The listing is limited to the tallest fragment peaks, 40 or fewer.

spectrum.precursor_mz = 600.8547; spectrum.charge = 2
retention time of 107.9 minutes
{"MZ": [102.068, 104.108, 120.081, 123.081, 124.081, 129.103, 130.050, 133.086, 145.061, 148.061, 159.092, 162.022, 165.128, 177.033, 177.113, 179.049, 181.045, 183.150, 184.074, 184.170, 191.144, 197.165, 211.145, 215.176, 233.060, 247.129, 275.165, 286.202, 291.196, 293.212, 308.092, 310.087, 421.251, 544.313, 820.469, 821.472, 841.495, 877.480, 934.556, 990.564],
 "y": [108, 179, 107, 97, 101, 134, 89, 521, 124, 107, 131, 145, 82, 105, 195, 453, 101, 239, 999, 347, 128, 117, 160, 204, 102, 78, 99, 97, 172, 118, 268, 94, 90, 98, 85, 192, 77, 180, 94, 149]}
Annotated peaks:
120.081 imm. F
130.050 y1-H2O
148.061 y1
183.150 a2
211.145 b2
247.129 y2
421.251 b7²⁺
544.313 y9²⁺
841.495 b7
877.480 y7
990.564 y8
Sequence: LPLFDRVLVE
How sure: very strong, 99%
Other contenders: nothing close
Modified residues: none
Monoisotopic mass: 1199.6914 Da
Mass error: +2.9 ppm
Intensity explained: 20%
Bond coverage: 6 of 9
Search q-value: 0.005
Neutral mass: 1199.695 Da
Stretches of unproven order: F4-V7

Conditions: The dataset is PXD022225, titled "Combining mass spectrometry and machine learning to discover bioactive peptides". In terms of species, the sample is from Mus musculus. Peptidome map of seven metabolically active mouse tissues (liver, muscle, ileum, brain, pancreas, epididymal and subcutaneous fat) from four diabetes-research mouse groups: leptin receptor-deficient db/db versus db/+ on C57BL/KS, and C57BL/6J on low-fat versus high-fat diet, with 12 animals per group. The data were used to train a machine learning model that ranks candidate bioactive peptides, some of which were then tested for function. Recorded for this sample: material: liver; strain: C57BL/KS; genotype: Lepr db/+; health: lean control; time: age 15 weeks. The experiment did not involve protease digestion of the sample. MS2 fragmentation method: HCD.